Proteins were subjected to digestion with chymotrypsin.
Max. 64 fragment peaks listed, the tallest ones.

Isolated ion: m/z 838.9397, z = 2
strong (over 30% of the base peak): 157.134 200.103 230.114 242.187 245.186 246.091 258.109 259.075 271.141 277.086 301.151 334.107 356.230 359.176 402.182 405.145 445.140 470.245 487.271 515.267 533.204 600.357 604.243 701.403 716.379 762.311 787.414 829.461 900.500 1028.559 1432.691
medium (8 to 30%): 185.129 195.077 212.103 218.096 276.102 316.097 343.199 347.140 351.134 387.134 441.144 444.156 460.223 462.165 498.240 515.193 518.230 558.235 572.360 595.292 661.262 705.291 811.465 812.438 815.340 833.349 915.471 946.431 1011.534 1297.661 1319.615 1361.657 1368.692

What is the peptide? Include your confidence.
IKNMITGAAQM[+15.9949]EGAIL, confident

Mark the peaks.
200.103 int GAA, 212.103 int TGA-H2O, 230.114 int TGA, 242.187 b2, 245.186 y2, 258.109 int EGA, 271.141 int AAQ, 301.151 int TGAA, 316.097 int M[+15.9949]EG-H2O, 334.107 int M[+15.9949]EG, 343.199 int ITGA, 347.140 int AQM[+15.9949], 356.230 b3, 359.176 int NMI, 387.134 int QM[+15.9949]E-H2O, 405.145 int QM[+15.9949]E, 460.223 int NMIT, 462.165 int QM[+15.9949]EG, 470.245 b4-NH3, 487.271 b4, 572.360 a5, 600.357 b5, 701.403 b6, 812.438 b8-NH3, 829.461 b8, 900.500 b9, 1011.534 b10-NH3, 1028.559 b10, 1297.661 b13-CH4SO, 1361.657 b13, 1368.692 b14-CH4SO, 1432.691 b14

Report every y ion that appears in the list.
y2.

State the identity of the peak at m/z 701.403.
The ion b6 gives the peak at m/z 701.403; it corresponds to the first 6 residues (IKNMIT), charge 1+.

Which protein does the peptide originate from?
Elongation factor Tu, mitochondrial (tufm-1, G5ECM6), residues 127 to 142; it is shared, with other genes numbering 1.

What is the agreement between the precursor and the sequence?
A theoretical m/z of 838.9391 puts the error at +0.7 ppm.